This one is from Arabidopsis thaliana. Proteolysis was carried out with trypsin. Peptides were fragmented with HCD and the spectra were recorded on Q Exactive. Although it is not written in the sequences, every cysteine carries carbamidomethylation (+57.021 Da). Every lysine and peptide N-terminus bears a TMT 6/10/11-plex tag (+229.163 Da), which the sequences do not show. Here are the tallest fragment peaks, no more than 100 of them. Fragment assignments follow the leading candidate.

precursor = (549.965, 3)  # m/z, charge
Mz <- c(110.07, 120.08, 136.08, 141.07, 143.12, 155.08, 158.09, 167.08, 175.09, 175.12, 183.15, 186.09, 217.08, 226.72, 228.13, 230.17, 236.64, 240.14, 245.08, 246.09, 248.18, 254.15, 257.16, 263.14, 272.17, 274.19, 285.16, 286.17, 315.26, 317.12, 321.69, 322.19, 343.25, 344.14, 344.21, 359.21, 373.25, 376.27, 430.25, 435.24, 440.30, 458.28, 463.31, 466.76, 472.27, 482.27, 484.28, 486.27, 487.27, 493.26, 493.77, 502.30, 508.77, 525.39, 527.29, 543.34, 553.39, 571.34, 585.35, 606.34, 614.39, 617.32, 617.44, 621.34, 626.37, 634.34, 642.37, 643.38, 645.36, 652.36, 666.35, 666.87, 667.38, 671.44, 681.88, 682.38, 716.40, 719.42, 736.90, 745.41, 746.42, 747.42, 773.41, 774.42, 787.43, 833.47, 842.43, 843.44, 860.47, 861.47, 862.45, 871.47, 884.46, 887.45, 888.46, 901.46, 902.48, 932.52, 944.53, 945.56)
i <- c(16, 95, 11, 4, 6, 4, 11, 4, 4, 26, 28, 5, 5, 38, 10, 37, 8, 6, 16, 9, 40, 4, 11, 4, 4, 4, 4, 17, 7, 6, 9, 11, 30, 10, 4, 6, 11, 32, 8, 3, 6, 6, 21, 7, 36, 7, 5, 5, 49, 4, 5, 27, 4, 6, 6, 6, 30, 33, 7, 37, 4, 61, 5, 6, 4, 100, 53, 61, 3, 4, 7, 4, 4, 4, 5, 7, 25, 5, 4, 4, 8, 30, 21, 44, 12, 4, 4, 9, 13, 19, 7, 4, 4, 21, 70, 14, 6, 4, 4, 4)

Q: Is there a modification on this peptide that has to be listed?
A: No, there is none to report.

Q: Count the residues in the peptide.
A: Residues: 13.

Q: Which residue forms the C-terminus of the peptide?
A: Arginine, R.

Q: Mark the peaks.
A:
y1 +R	175.12
y2 +V	274.19
y3 +V	373.25
y4 +E	502.30
y5 +D	617.32
y6 +V	716.40
y7 +A	787.43
y8 +N	901.46
b1 +E	359.21
b2 +A	430.25
b3 +G	487.27
b4 +F	634.34
b5 +L	747.42
b6 +N	861.47
y1-NH3	158.09
y2-NH3	257.16
y4-H2O	484.28
a4	606.34
a5	719.42
a6	833.47
internal NAV	285.16
internal VDE	344.14
imm. F	120.08
intact tag	230.17
y8 M+1	902.48

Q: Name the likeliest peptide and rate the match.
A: EAGFLNAVDEVVR
Estimated confidence: almost certain
Alternatives: nothing close

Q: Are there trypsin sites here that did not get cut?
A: Missed sites: 0.

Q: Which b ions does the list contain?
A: b1, b2, b3, b4, b5 and b6.

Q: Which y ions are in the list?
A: y1, y2, y3, y4, y5, y6, y7 and y8.